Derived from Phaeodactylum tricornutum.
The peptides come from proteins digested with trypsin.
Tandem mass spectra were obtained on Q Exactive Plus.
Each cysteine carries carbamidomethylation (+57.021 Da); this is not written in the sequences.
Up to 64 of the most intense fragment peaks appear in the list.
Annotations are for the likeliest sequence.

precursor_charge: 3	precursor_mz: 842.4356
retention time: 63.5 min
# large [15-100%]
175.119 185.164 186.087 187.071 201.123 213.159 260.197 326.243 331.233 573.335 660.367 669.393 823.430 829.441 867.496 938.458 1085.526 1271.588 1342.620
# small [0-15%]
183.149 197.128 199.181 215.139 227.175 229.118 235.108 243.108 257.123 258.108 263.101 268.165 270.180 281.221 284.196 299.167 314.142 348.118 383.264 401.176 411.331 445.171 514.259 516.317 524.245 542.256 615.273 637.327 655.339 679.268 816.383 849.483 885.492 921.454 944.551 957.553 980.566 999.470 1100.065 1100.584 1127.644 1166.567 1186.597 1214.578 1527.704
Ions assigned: 260.20 is y2 +IK | 331.23 is y3 +A | 516.32 is y5 +GQ | 573.34 is y6 +G | 660.37 is y7 +S | 823.43 is y8 +Y | 938.46 is y9 +D | 1085.53 is y10 +F | 1271.59 is y12 +GE | 1342.62 is y13 +A | 1527.70 is y15 +GQ | 213.16 is b2 +VL | 326.24 is b3 +L | 867.50 is b10-H2O | 185.16 is a2 | 186.09 is int GQ | 187.07 is int GE | 199.18 is int LL-CO | 201.12 is int SI | 227.18 is int LL | 235.11 is int FD-CO | 243.11 is int GGQ | 257.12 is int GQA | 258.11 is int AGE | 263.10 is int FD | 284.20 is int LLG
Interpretation: VLLLGSGGTSIGQAGEFDYSGGQAIK
Confidence: near certain, 99%
Modified residues: none
Chemical formula: C111H177N29O38
Monoisotopic mass: 2524.2809 Da
Precursor mass error: +1.6 ppm
Explained intensity: 67%
Backbone bonds with an ion: 13 of 25
Species: Phaeodactylum tricornutum
Measured neutral mass: 2524.285 Da